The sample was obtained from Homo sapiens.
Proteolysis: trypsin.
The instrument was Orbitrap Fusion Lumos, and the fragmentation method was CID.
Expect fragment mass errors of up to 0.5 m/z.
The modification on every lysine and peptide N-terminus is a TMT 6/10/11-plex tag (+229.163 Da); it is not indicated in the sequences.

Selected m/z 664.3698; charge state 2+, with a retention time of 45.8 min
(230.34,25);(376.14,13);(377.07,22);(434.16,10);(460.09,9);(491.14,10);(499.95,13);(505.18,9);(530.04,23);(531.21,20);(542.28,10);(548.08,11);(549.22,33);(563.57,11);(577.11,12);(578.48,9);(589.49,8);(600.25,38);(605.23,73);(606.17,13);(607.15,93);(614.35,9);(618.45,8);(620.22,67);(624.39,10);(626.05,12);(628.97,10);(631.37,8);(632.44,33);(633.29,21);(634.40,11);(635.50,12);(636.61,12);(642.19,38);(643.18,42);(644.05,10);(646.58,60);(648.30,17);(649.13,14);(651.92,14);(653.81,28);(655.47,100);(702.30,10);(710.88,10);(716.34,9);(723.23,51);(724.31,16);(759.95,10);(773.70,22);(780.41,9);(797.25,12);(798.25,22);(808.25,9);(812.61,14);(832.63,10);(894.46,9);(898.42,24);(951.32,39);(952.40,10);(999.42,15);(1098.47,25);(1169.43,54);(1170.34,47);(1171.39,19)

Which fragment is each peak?
- 377.07: b1
- 434.16: b2
- 491.14: b3
- 577.11: a4
- 605.23: b4
- 606.17: b4 iso1
- 655.47: p-H2O++
- 702.30: b5
- 723.23: y7
- 724.31: y7 iso1
- 894.46: y9
- 898.42: b7
- 951.32: y10
- 952.40: y10 iso1
- 999.42: b8

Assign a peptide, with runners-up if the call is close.
FGGNPPVTGPR
Confidence: 0.99

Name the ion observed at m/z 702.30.
The signal at m/z 702.30 corresponds to b5, namely the first 5 residues (FGGNP), charge 1+.

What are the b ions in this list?
b1, b2, b3, b4, b5, b7 and b8.

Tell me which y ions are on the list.
y7, y9 and y10.

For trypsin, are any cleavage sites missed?
No.